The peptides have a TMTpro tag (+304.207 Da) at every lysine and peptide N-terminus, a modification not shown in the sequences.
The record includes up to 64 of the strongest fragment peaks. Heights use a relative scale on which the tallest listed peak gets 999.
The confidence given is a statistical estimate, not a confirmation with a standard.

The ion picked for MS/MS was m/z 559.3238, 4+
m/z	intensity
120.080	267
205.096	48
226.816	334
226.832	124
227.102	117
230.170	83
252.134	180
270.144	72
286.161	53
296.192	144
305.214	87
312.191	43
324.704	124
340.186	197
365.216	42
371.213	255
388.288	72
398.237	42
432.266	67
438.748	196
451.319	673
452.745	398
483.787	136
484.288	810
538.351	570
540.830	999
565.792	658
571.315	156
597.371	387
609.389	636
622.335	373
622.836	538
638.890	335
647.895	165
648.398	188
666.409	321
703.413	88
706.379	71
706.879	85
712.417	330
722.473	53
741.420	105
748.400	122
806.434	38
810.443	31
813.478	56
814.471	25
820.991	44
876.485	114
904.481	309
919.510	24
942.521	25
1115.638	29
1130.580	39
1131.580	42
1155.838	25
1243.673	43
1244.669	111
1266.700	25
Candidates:
1) EHLGYPELPATIASK, firm
Elemental formula: C90[13C]14H166N20[15N]4O29
Theoretical neutral mass: 2233.2604 Da
Intensity explained: 50%
Observed mass: 2233.266 Da
Peak labels:
252.134  int(PAT-H2O)
270.144  int(PAT)
286.161  b2^2+
296.192  y3-H2O^2+
305.214  whole tag
340.186  int(PEL)
371.213  b4^2+
451.319  y1
452.745  b5^2+
538.351  y2
565.792  b7^2+
571.315  b2
609.389  y3
622.335  b8^2+
622.836  b8^2+ isotope
706.379  b10^2+
706.879  b10^2+ isotope
722.473  y4
741.420  b4
876.485  a5
904.481  b5
1130.580  b7
1131.580  b7 isotope
1243.673  b8

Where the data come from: The protein sample was treated with trypsin for digestion. Mass spectrometer used: Orbitrap Fusion Lumos.